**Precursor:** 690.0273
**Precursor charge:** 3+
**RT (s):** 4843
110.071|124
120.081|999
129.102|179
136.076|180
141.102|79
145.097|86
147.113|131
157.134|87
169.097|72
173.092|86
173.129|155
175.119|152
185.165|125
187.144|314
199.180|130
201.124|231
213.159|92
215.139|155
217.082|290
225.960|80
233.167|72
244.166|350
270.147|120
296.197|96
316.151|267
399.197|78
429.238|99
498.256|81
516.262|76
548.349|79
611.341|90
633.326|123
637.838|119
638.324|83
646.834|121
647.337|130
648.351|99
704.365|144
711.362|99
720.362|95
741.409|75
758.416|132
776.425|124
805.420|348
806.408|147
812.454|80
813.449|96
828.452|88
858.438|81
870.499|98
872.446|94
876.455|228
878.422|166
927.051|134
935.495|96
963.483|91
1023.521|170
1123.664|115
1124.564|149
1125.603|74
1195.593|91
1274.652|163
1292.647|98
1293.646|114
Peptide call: TDVLSLFPATFATAEM[Oxidation]IPK - high, 99%
Molecular formula: C95H150N20O29S
Precursor mass error: +0.1 ppm
Intensity explained: 68%
Cleavages seen: 15 of 18
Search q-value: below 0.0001
Measured neutral mass: 2067.060 Da
Ion assignments: 120.081 Imm-F; 244.166 y2+; 805.420 y7+; 217.082 b2+; 316.151 b3+; 201.124 internal LS; 876.455 y8+; 129.102 y1-H2O+; 1023.521 y9+; 1274.652 y12-H2O+; 173.129 internal LS-CO; 1124.564 y10+; 704.365 y6+; 758.416 b7-H2O+; 147.113 y1+; 647.337 y12++ iso1; 185.165 internal VL-CO; 776.425 b7+; 633.326 y5+; 646.834 y12++; 270.147 internal PAT; 637.838 y12-H2O++; 1293.646 y12+ iso1; 429.238 b4+; 711.362 y13-H2O++; 1292.647 y12+; 720.362 y13++; 213.159 internal VL; 1195.593 y11+; 611.341 b6-H2O+; 173.092 internal AT; 145.097 internal AT-CO; 638.324 y12-NH3++; 858.438 y8-H2O+; 498.256 b5-H2O+; 812.454 y8-CH4SO+; 141.102 internal PA-CO; 516.262 b5+; 169.097 internal PA

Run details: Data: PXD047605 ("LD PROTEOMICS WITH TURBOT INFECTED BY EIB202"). The sample under study is from Scophthalmus maximus. Recorded for this sample: material: liver lipid droplets; time: 48 hours post-injection; treatment: PBS injection (control). Peptides were produced with trypsin as the protease. Fragmentation was carried out by HCD, with Q Exactive HF as the instrument.